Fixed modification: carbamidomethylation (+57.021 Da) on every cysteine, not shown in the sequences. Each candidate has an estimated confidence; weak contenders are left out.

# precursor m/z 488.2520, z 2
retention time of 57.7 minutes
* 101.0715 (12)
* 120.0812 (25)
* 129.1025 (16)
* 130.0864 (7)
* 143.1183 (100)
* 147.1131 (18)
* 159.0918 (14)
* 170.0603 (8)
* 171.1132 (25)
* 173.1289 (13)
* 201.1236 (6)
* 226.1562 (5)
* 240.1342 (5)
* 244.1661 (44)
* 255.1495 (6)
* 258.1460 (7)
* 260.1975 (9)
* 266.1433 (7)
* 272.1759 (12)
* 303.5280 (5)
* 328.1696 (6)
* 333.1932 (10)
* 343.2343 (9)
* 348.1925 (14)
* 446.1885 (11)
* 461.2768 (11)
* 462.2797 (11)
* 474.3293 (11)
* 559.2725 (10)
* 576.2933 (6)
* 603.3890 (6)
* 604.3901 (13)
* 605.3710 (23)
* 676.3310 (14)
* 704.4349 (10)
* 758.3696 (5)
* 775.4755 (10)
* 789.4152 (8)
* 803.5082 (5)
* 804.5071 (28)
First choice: WLLDDWK
Chance of being right: 0.90
Also possible: nothing close
Calculated monoisotopic mass: 974.4862 Da; Intensity explained: 17%; Bonds covered: 4 of 6; Precursor neutral mass: 974.489 Da; Stretches of unproven order: L3-D5
Marked peaks:
  147.1131 y1 +K
  333.1932 y2 +W
  676.3310 y5 +LDD
  789.4152 y6 +L
  129.1025 y1-H2O
  130.0864 y1-NH3
  272.1759 a2
  159.0918 immonium W

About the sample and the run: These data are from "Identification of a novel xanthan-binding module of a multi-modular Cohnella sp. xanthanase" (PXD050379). Source species: Cohnella sp. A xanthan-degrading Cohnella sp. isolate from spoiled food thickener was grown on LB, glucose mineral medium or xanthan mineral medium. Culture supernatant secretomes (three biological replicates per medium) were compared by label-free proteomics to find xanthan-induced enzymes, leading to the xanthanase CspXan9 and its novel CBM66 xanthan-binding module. Conditions of this sample: strain: 56 VKM B-36720; genome: JAZDQE000000000; material: culture supernatant (secretome); extract: in-gel tryptic digest. Protein digestion was performed with trypsin. Instrument: Q Exactive HF; fragmentation: HCD.